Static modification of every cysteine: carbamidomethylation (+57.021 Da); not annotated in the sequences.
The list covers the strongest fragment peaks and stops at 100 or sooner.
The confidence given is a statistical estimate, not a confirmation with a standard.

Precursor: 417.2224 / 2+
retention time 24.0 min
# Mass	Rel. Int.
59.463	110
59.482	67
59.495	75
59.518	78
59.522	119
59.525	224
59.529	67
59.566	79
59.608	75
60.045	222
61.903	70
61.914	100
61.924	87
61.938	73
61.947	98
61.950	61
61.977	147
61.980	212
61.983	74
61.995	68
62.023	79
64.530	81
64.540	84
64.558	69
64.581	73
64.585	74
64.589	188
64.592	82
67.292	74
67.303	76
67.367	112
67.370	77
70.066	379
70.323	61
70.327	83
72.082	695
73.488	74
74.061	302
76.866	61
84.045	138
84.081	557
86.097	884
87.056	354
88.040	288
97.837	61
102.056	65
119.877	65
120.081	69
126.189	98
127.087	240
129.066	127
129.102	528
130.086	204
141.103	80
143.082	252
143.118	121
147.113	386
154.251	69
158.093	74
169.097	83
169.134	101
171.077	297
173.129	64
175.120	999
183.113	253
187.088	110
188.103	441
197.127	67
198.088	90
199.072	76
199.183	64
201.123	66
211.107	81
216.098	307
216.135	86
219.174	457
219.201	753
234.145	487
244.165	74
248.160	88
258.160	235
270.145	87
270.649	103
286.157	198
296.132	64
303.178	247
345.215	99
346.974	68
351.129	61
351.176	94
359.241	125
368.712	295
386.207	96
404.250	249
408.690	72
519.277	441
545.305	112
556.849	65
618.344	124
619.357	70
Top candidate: NTVDGISK 98%
Modified residues: none | Theoretical neutral mass: 832.4290 Da | Explained intensity: 39% | Observed mass: 832.430 Da | Order taken from the database: N1-T2, G5-I6
Interpreted peaks: 86.097 = imm. L/I, 72.082 = imm. V, 84.081 = imm. K-NH3, 129.102 = y1-H2O, 234.145 = y2, 188.103 = a2, 519.277 = y5, 147.113 = y1, 87.056 = a1, 216.098 = b2, 74.061 = imm. T, 88.040 = imm. D, 404.250 = y4, 60.045 = imm. S, 130.086 = y1-NH3, 618.344 = y6, 198.088 = b2-H2O, 216.135 = y2-H2O, 199.072 = b2-NH3

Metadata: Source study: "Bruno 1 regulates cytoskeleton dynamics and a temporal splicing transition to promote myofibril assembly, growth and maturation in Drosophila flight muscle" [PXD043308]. The sample comes from Drosophila melanogaster. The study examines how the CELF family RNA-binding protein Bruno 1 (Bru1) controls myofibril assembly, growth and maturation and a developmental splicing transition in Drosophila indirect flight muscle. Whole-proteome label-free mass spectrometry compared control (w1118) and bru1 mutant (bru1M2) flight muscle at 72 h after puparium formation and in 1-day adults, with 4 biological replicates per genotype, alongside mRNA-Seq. Conditions of this sample: material: flight muscle. Peptides were generated by digestion with trypsin. The mass spectrometer used was Q Exactive HF, with HCD as the fragmentation method.